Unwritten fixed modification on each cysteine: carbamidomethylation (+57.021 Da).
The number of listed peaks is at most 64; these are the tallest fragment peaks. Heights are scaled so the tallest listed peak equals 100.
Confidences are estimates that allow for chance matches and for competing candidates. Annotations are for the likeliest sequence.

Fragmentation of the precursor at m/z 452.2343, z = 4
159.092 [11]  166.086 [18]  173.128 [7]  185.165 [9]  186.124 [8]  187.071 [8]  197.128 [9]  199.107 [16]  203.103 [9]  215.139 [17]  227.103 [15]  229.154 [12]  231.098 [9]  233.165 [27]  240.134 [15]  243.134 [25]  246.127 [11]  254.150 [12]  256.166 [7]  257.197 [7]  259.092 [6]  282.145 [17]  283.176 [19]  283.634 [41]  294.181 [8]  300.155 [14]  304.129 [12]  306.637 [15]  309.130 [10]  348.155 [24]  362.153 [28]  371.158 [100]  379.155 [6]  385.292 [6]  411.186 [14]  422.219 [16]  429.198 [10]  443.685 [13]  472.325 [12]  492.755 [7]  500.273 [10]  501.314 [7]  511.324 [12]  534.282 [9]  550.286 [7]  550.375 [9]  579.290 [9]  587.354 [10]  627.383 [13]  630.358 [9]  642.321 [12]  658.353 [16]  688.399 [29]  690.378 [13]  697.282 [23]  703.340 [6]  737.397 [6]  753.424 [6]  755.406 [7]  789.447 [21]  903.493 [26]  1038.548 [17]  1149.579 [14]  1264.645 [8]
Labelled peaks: y1 at 166.09, y2 at 294.18, y4 at 550.38, y8 at 1038.55, y10 at 1264.65, y10 3+ at 422.22, b2 at 187.07, b3 at 300.16, b4 at 429.20, y9-H2O at 1149.58, b3-H2O at 282.15, b4-H2O at 411.19
Ranked matches:
- EGLELPETEEEKKKF (prob. 99%)
Mods: none
Molecular formula: C80H128N18O29
Matched intensity: 16%
Backbone bonds with an ion: 8 of 14
Source protein: Heat shock protein 90 (hsp-90, Q18688)
Location: 517-531
Species: Caenorhabditis elegans

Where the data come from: Material from Caenorhabditis elegans was analysed. The peptides come from proteins digested with chymotrypsin.